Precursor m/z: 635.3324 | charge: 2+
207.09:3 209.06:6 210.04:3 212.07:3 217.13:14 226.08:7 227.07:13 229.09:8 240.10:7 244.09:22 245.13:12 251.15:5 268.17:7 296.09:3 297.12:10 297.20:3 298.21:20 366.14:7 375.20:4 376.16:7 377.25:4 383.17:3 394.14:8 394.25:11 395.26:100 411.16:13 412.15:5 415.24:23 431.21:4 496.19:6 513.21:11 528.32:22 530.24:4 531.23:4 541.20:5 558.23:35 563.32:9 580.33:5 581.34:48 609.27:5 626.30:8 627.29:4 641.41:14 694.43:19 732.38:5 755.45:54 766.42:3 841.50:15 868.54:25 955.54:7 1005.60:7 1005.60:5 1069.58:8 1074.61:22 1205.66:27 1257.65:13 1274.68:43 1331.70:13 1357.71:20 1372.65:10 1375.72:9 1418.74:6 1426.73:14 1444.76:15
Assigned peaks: 298.21: y2, 395.26: y3, 581.34: y4, 694.43: y5, 841.50: y6, 955.54: y7, 1069.58: y8, 377.25: y3-18, 297.12: b3-18, 411.16: b4-18, 412.15: b4-17, 558.23: b5-18, 375.20: internal NFL, 376.16: internal NNF, 431.21: internal WPF
Candidates:
  EANNFLWPFK[Label:2H(4)], 0.99
Modifications: a SILAC label on K10
Elemental formula: C62H80[2H]4N14O15
Calculated mass: 1268.6492 Da
Precursor error: +0.9 ppm
Intensity explained: 35%
Bond coverage: 7 of 9
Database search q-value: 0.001
Precursor neutral mass: 1268.650 Da
Order taken from the database: E1-A2, F9-K10

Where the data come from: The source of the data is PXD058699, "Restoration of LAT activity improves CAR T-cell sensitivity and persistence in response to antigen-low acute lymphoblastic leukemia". Sample origin: Homo sapiens. Protease for the digest: trypsin. Which instrument? Q Exactive HF-X. Where isotope peaks gave a fragment's charge, it was converted to its singly charged m/z.